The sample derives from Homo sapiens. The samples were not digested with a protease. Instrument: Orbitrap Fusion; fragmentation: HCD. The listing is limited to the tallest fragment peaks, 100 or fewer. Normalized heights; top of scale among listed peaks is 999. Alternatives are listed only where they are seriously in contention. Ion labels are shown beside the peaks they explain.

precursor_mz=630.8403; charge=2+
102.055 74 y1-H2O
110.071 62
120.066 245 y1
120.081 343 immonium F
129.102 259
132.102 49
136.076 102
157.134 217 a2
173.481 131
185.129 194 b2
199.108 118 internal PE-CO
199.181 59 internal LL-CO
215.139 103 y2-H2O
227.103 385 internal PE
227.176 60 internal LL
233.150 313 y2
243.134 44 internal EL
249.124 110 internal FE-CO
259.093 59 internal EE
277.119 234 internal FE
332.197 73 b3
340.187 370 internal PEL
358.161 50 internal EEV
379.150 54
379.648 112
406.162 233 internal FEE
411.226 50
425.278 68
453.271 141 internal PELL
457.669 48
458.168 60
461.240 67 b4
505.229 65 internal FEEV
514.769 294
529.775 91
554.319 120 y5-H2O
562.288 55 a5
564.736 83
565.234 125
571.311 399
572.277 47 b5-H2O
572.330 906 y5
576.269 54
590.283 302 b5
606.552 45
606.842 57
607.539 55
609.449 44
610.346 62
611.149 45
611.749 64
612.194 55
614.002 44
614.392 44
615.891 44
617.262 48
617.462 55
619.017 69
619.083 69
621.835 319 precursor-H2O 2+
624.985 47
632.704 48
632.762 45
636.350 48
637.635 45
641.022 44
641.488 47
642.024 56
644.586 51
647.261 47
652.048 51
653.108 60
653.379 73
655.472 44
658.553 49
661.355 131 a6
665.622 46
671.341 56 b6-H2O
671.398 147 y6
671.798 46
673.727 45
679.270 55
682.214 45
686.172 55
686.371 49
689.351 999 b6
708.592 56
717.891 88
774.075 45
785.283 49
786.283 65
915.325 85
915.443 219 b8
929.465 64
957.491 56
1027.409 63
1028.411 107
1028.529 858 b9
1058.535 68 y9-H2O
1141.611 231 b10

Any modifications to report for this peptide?
No.

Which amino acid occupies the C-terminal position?
T (threonine).

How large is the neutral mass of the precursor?
Result 1259.666 Da; calc: (m/z − 1.00728) × 2.

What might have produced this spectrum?
#1 ALFEEVPELLT - 99%

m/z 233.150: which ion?
That's y2 at m/z 233.150, in other words the last 2 residues (LT), charge 1+.

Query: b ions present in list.
b2, b3, b4, b5, b6, b8, b9 and b10.

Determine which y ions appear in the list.
y1, y2, y5 and y6.

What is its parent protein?
Bifunctional purine biosynthesis protein ATIC (ATIC, P31939), residues 510 to 520.